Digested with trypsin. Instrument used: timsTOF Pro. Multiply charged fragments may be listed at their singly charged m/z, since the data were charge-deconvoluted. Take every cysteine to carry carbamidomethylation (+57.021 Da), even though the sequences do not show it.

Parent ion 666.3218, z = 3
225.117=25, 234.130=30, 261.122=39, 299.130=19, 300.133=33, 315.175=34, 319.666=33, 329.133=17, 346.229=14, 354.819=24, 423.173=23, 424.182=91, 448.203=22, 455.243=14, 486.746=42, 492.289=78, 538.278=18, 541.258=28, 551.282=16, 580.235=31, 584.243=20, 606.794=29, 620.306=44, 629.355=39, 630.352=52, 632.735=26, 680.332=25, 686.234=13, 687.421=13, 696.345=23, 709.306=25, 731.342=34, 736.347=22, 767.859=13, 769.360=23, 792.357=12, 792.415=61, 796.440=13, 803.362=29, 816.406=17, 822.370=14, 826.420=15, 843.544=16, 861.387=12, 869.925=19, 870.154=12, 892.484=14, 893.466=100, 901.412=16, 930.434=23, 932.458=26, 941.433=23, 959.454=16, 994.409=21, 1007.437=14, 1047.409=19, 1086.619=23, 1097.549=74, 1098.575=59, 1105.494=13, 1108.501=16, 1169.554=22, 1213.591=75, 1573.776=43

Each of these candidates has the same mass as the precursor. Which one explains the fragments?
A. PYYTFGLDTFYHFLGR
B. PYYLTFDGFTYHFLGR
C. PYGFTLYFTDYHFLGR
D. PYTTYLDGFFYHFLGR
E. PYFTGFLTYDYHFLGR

B, sequence PYYLTFDGFTYHFLGR. Totals of matched b and y ions: 7 for A, 11 for B, 5 for C, 5 for D and 6 for E.

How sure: 99%
Interpreted peaks:
y7: 893.466
b3: 424.182
y4: 492.289
y9: 1097.549
y6: 792.415
b5-H2O: 620.306
y13: 1573.776
b2: 261.122
y5: 629.355
y5 2+: 315.175
y10 2+: 606.794
y11 2+: 680.332
y15-H2O 2+: 941.433
internal-HFLG: 455.243